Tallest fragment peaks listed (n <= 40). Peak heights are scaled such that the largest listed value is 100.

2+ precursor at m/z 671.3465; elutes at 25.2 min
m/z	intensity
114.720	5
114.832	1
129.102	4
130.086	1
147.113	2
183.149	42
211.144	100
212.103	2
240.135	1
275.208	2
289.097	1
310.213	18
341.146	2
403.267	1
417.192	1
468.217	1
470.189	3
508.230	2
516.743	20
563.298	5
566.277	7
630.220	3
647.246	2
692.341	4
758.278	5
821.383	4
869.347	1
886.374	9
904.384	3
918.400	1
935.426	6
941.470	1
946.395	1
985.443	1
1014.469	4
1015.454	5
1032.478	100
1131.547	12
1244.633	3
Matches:
1) PLVPNEEC[+57.0215]QKK - 0.99
Explained intensity: 93%; Backbone bonds with an ion: 10 of 10; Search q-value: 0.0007; Measured neutral mass: 1340.678 Da; Cleavage: one end was not made by the enzyme; Order not fixed by the main ion series: none
Annotated peaks: y8 1032.478, b2 211.144, a2 183.149, y8^2 516.743, b3 310.213, y9 1131.547, y9^2 566.277, y7 935.426, y8-NH3 1015.454, y4 563.298, internal-PNEEC[+57.0215]Q 758.278, y1-H2O 129.102, y6 821.383, y5 692.341, y8-H2O 1014.469, internal-PNEE 470.189, y10 1244.633, internal-PNEEC[+57.0215] 630.220, y1 147.113, internal-PNE 341.146, internal-PN 212.103, y8-NH3^2 508.230, y2 275.208, internal-C[+57.0215]Q 289.097, y3 403.267, internal-C[+57.0215]QK 417.192, y7-NH3 918.400, y1-NH3 130.086, y7^2 468.217

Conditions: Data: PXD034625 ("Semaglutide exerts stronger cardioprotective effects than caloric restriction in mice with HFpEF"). Taxonomy: Mus musculus. The sample: material: blood plasma. Proteolysis: trypsin. Fragmentation = HCD.